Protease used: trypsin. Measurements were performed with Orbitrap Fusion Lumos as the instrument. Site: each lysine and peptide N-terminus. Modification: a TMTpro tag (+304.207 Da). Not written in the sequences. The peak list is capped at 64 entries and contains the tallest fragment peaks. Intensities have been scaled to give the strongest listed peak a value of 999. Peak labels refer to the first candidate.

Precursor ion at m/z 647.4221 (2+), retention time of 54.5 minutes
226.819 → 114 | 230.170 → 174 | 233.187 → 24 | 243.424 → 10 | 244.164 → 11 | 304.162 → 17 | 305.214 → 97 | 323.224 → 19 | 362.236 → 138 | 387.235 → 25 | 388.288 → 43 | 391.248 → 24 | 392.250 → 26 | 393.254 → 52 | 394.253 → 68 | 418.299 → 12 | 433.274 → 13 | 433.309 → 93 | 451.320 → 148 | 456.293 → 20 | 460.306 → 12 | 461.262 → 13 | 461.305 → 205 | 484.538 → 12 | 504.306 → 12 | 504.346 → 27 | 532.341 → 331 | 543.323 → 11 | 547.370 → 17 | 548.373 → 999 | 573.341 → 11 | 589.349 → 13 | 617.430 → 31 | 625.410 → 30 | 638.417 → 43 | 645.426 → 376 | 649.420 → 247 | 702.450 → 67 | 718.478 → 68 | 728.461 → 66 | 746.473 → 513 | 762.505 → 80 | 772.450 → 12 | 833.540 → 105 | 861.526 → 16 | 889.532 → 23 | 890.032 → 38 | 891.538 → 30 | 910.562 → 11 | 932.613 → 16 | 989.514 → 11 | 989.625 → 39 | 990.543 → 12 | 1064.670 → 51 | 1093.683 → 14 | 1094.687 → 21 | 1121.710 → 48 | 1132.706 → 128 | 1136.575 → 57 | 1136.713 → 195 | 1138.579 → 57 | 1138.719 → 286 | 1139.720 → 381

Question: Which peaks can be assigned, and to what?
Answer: y_1 +K = 451.320 | y_2 +P = 548.373 | y_3 +T = 649.420 | y_4 +L = 762.505 | y_5 +A = 833.540 | y_6 +V = 932.613 | b_1 +G = 362.236 | b_2 +V = 461.305 | b_3 +A = 532.341 | b_4 +L = 645.426 | b_5 +T = 746.473 | b_5-H2O = 728.461 | a_2 = 433.309 | a_3 = 504.346 | a_4 = 617.430 | a_5 = 718.478 | precursor-H2O 2+ = 638.417 | tag ion = 305.214

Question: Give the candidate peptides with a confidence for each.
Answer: GVALTPK, secure, 99%

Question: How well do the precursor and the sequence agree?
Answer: The computed m/z is 647.4229; the error is therefore -1.3 ppm.

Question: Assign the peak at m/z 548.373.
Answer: The signal at m/z 548.373 corresponds to y_2, namely the last 2 residues (PK), charge 1+.

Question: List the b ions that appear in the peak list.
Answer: b1, b2, b3, b4 and b5.